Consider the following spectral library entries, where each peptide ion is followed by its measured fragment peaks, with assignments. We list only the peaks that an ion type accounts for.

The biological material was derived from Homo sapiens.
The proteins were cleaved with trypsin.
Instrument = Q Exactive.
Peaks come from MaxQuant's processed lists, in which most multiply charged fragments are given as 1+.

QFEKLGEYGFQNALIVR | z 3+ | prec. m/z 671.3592
175.119	439	y1+
274.187	114	y2+
300.156	117	int(LGE)
377.185	39	a3+
387.271	206	y3+
405.176	440	b3+
500.356	168	y4+
533.271	44	b4+
571.391	154	y5+
685.437	446	y6+
813.496	604	y7+
960.562	999	y8+
1607.891	353	y14+
1718.929	396	y15-H2O+
Match confidence: 95%